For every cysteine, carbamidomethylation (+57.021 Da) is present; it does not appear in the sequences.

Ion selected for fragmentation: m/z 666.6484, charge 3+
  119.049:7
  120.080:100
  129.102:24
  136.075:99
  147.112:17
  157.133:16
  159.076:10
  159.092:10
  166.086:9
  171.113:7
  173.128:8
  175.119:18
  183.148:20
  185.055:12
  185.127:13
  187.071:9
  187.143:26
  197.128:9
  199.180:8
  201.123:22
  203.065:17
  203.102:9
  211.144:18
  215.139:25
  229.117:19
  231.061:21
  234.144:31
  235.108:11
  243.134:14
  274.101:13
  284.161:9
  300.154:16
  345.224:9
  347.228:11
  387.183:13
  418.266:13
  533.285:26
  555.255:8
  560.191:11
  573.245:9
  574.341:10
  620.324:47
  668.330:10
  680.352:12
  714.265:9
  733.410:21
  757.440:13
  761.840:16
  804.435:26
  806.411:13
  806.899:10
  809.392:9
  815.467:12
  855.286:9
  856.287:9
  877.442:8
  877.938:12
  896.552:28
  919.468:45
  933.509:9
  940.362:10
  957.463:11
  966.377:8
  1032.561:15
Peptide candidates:
#1 DDSGNAATYAIDAISDAISK (99%)
Calculated monoisotopic mass: 1996.9225 Da | Measured neutral mass: 1996.923 Da | Stretches of unproven order: S3-A6, A7-A10
Explained peaks: 136.075 is Imm-Y, 620.324 is y6+, 919.468 is y9+, 234.144 is y2+, 533.285 is y5+, 804.435 is y8+, 129.102 is y1-H2O+, 201.123 is y4-NH3++, 733.410 is y7+, 231.061 is b2+, 203.065 is a2+, 147.112 is y1+, 300.154 is internal AID, 1032.561 is y10+, 387.183 is internal DAIS, 418.266 is y4+, 274.101 is internal SDA, 347.228 is y3+, 560.191 is b6+, 714.265 is b8-H2O+, 966.377 is b10+

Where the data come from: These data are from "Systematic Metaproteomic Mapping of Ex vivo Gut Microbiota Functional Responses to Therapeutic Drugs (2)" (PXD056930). Recorded for this sample: organism: human gut metagenome; material: feces (ex vivo cultured gut microbiota). Digested with trypsin. The instrument in this experiment was Orbitrap Exploris 480; ions were fragmented by HCD.